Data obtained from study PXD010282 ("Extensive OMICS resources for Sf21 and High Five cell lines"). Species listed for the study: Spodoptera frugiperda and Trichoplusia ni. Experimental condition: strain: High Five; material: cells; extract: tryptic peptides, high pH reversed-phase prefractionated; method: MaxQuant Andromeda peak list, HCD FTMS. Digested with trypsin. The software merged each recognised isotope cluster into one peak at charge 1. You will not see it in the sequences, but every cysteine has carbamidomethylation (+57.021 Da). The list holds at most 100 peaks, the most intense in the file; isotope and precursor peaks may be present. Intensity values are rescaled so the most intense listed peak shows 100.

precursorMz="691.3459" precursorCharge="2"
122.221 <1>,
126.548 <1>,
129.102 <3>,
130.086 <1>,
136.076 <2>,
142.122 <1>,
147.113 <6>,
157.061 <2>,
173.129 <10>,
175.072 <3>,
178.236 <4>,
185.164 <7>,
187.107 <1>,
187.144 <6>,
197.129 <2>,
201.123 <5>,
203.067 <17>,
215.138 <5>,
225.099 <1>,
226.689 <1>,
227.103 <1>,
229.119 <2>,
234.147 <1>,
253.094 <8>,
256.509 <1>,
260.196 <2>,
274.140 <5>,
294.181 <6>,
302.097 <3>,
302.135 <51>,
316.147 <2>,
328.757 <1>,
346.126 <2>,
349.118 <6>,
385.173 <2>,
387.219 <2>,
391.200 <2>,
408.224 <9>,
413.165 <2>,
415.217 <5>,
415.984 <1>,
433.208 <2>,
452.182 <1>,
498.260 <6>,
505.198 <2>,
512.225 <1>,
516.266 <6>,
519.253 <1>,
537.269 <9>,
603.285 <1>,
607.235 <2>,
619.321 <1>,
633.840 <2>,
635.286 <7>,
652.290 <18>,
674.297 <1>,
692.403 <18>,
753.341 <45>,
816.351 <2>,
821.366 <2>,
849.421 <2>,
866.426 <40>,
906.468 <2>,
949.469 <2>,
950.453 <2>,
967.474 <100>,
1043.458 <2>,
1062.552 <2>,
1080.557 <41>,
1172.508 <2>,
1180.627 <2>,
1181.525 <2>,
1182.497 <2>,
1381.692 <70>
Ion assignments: 147.113 is y1 +K, 294.181 is y2 +F, 408.224 is y3 +N, 537.269 is y4 +E, 652.290 is y5 +D, 753.341 is y6 +T, 866.426 is y7 +L, 967.474 is y8 +T, 1080.557 is y9 +I, 203.067 is b2 +SD, 302.135 is b3 +V, 415.217 is b4 +I, 516.266 is b5 +T, 129.102 is y1-18, 130.086 is y1-17, 391.200 is y3-17, 519.253 is y4-18, 949.469 is y8-18, 950.453 is y8-17, 1062.552 is y9-18, 498.260 is b5-18, 175.072 is a2, 274.140 is a3, 1381.692 is prec, 187.144 is internal IT-28, 197.129 is internal IT-18, 215.138 is internal IT, 346.126 is internal TDE
Putative peptide: SDVITLTDENFK - high
Elemental formula: C60H96N14O23
Calculated mass: 1380.6773 Da
Share of listed intensity explained: 78%
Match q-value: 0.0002
Protein: protein disulfide-isomerase (LOC113496778, A0A7E5VUT9)
Residues: 149-160
Neutral mass: 1380.677 Da